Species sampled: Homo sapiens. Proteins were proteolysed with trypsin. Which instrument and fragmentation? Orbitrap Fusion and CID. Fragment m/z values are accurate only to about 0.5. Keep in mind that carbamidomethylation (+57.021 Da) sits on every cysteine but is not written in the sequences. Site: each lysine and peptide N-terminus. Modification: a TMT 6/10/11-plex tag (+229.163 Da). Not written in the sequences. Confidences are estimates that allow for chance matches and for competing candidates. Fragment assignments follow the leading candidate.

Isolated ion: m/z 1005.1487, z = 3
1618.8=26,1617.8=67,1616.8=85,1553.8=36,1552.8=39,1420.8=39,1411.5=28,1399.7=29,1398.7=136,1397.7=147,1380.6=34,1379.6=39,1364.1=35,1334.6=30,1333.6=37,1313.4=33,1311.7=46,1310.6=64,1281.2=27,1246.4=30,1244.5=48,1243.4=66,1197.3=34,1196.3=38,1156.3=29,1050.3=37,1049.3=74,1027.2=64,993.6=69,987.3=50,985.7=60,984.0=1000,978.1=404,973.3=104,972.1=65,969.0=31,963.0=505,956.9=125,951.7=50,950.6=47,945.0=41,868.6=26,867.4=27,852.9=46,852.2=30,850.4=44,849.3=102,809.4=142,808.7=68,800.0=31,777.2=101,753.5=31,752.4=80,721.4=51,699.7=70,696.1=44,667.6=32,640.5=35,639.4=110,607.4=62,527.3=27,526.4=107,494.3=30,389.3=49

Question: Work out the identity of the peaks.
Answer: 389.3 is y3, 494.3 is b2, 526.4 is y4, 527.3 is y4 isotope, 607.4 is b3, 639.4 is y5, 640.5 is y5 isotope, 721.4 is b4, 752.4 is y6, 753.5 is y6 isotope, 849.3 is b5, 850.4 is b5 isotope, 867.4 is y7, 1310.6 is b9, 1311.7 is b9 isotope, 1379.6 is b10-H2O, 1397.7 is b10, 1398.7 is b10 isotope, 1616.8 is y13, 1617.8 is y13 isotope

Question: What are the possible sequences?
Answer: TYINQLSM(ox)NSPEM(ox)SECDILHTLR, 0.99

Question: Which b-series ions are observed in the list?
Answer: b2, b3, b4, b5, b9 and b10.

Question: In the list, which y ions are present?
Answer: y3, y4, y5, y6, y7 and y13.